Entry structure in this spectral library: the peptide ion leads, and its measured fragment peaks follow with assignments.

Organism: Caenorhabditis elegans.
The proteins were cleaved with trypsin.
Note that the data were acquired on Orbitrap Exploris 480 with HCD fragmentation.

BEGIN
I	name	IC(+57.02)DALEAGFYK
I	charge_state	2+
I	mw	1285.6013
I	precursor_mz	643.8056
# m/z	Abund	annotation
120.080	13.0	immonium F
129.101	15.5	y1-H2O
130.085	6.1	y1-NH3
131.117	54.3
131.129	3.6
133.042	14.4	immonium C(cam)
136.075	7.4	immonium Y
145.061	1.9
147.112	16.4	y1
157.133	11.1
170.026	2.4
171.257	1.9
183.112	2.2
185.054	4.7
198.086	2.8
200.139	4.1
230.058	5.5
230.128	7.0
231.111	15.1
243.133	4.4	int LE
246.125	18.6	a2
248.069	2.9	int C(+57.02)D-CO
248.139	11.6
257.094	14.0
259.106	5.1
274.120	38.6	b2
276.026	3.5
276.063	28.0	int C(+57.02)D
276.133	6.8	int AGF
283.146	2.4
298.139	6.9
300.153	2.6	int DAL
305.180	6.2
310.174	17.0	y2
314.170	2.6	int ALE
347.100	30.7	int C(+57.02)DA
375.167	2.4
377.182	2.5
385.147	14.5
389.146	19.0	b3
403.160	5.6
406.227	6.5
429.197	3.2	int DALE
432.190	4.2	a4
456.187	7.2
457.248	10.6
460.186	11.6	b4
474.198	2.3
490.264	2.5
514.263	23.3	y4
535.265	9.5
545.276	3.6
557.253	6.0
568.231	2.3
578.258	5.7	y10-H2O^2
585.300	37.8	y5
587.264	12.1	y10^2
588.250	2.3
589.221	3.4
614.278	2.5
634.314	19.4
635.838	3.0
648.355	12.2
649.349	4.1
676.322	3.6
696.329	7.6	y6-H2O
704.324	7.6
714.341	41.4	y6
717.295	2.9
795.420	14.7
827.425	38.4	y7
862.409	2.6
866.456	9.2
898.460	38.8	y8
942.526	3.3
953.499	3.9
954.472	2.7
995.487	3.4
1010.508	17.6
1013.487	100.0	y9
1015.508	4.0
1155.501	3.3	y10-H2O
1156.501	6.0
1157.558	3.8
1158.584	2.4
1173.515	54.0	y10
END
Confidence in the match: firm, 99%